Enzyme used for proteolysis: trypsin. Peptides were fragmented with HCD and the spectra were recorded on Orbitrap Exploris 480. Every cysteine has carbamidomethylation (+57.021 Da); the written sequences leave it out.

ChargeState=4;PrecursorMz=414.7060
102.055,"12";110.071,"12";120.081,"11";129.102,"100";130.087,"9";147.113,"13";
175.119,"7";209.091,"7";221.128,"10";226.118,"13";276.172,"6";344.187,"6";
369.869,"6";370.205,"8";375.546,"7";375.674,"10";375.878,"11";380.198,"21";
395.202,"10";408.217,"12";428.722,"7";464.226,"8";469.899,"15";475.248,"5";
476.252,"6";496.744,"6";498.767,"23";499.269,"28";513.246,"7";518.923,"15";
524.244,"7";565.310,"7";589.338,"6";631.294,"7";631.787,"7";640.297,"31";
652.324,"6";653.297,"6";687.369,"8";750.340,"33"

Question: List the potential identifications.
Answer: TFKGTENKPEEGYR
Assignment confidence: 0.99
Next best: none

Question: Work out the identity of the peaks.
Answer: {"imm E": 102.055, "imm F": 120.081, "y1": 175.119, "a2": 221.128, "y6^2": 375.674, "y3": 395.202, "y12^3": 469.899, "y8^2": 496.744, "y13^3": 518.923, "y4": 524.244, "y11-NH3^2": 631.787, "y11^2": 640.297, "y6": 750.340}

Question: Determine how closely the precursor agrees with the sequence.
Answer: Calculation gives m/z 414.7061, hence an error of -0.1 ppm.

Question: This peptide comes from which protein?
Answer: Glycosyl hydrolase family 92 (BILFYP9_04773, A0A6N2XG83, Bacteroides intestinalis), residues 116 to 129 (not unique: other genes encoding it, 3).

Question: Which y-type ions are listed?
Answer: y1, y3, y4, y6, y8, y11, y12 and y13.

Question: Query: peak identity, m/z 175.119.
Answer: The ion y1 accounts for m/z 175.119: the last residue (R), charge 1+.